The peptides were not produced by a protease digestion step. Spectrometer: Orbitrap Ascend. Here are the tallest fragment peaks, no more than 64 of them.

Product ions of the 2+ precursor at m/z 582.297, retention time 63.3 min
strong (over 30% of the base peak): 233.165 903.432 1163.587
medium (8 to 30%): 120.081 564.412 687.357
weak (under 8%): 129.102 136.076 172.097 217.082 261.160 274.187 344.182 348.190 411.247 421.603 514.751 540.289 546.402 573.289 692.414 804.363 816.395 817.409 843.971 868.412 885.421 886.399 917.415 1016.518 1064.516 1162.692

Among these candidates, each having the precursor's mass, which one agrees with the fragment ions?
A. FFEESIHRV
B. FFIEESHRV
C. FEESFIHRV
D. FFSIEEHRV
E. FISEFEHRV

Choose E, FISEFEHRV.

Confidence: 99%
Peak assignments:
120.081: Imm-F
217.082: int(SE)
233.165: a2
261.160: b2
274.187: y2
344.182: y5++
348.190: b3
411.247: y3
514.751: b8-H2O++
540.289: y4
573.289: precursor-H2O++
687.357: y5
816.395: y6
885.421: y7-H2O
886.399: y7-NH3
903.432: y7
1016.518: y8
1163.587: precursor